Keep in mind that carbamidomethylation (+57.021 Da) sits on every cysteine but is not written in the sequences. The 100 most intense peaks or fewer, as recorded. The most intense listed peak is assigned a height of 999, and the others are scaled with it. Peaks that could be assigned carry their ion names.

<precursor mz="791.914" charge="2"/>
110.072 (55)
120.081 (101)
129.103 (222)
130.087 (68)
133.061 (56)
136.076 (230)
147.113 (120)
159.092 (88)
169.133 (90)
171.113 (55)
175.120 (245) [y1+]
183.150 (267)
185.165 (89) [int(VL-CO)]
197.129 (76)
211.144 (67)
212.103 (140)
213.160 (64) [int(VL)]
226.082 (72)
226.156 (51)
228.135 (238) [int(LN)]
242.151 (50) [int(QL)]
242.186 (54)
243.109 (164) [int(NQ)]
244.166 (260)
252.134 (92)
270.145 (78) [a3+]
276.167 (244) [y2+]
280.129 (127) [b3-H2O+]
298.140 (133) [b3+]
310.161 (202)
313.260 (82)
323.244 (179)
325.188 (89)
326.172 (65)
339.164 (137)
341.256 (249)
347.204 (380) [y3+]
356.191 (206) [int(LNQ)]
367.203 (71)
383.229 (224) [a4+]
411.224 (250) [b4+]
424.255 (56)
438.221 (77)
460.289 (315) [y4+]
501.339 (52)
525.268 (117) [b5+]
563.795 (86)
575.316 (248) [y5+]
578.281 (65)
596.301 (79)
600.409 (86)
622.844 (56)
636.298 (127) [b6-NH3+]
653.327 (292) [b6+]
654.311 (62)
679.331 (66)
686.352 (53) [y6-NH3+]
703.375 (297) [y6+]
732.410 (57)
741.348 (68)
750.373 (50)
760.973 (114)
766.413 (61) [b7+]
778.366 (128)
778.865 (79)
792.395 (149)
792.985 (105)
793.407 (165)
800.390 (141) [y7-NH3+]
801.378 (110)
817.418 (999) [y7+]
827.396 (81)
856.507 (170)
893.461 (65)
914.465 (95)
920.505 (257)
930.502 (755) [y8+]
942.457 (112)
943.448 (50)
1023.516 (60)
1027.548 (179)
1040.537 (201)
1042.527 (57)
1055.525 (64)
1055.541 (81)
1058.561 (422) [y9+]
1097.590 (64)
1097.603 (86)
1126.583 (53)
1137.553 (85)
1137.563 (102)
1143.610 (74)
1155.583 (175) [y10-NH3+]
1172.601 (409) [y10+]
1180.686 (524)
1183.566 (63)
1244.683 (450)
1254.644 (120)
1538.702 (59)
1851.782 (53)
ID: [Gln->pyro-Glu]-QSVLNQLNQDLATR
Certainty: very high, 99%
Elemental formula: C66H111N21O24 | Monoisotopic mass: 1581.8111 Da | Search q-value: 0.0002 | Source protein: tRNA-binding domain-containing protein (SMACR_01042, A0A8S8ZTN3) | Location: 34-47 | Precursor neutral mass: 1581.813 Da | Order not fixed by the main ion series: Q1-V3

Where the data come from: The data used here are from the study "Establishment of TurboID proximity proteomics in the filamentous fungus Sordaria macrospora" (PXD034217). The sample originates from Sordaria macrospora. Mycelium ground in liquid nitrogen, lysed, SDS-denatured; biotinylated proteins enriched on Strep-Tactin Sepharose, short SDS-PAGE, in-gel trypsin digest, C18 StageTips; nanoLC C18 50 cm, Q Exactive HF, HCD, label-free quantification (MaxQuant). Experimental condition: material: mycelium; medium: Sordaria Westergaard's medium with 50 nM biotin and 40 mg/L arginine; time: 4 days growth; treatment: biotin boost 10 µM, 30 min; extract: biotin affinity purification (Strep-Tactin). Proteins were digested with trypsin. Measured on Q Exactive HF. Multiply charged fragments may be listed at their singly charged m/z, since the data were charge-deconvoluted.